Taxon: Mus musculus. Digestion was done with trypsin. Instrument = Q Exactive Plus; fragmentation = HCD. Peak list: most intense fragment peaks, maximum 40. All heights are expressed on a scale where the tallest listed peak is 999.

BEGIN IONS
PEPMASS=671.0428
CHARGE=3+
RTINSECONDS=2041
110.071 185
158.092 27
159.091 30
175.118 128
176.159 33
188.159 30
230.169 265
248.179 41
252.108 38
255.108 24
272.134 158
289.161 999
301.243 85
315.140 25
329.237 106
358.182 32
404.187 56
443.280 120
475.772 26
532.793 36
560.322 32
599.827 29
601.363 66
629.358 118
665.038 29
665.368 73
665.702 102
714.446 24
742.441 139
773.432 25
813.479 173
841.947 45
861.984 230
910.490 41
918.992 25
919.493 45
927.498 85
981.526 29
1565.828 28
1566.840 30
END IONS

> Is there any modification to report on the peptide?
Yes, the peptide is modified: a TMT 6/10/11-plex tag on the N-terminus and a TMT 6/10/11-plex tag on K10.

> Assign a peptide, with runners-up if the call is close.
[TMT6plex]-VNWLAHNVSK[TMT6plex]DNR (99%)

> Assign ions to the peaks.
* 110.07 = imm(H)
* 158.09 = y1-NH3+
* 159.09 = imm(W)
* 175.12 = y1+
* 230.17 = cleaved tag
* 252.11 = int. HN
* 272.13 = y2-NH3+
* 289.16 = y2+
* 301.24 = a1+
* 329.24 = b1+
* 404.19 = y3+
* 443.28 = b2+
* 475.77 = b6++
* 532.79 = b7++
* 560.32 = int. SK[TMT6plex]D
* 599.83 = y8++
* 601.36 = a3+
* 629.36 = b3+
* 665.04 = parent-H2O+++
* 665.37 = parent-NH3+++
* 665.70 = parent-NH3+++ iso1
* 714.45 = a4+
* 742.44 = b4+
* 813.48 = b5+
* 841.95 = y12++
* 861.98 = b11++
* 910.49 = b12-NH3++

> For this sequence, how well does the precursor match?
Calculated m/z 671.0461 implies an error of -4.9 ppm.

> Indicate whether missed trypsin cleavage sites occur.
Yes: after K10 (1 in all).

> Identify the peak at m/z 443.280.
The ion b2+ gives the peak at m/z 443.280; it corresponds to the first 2 residues (VN), charge 1+.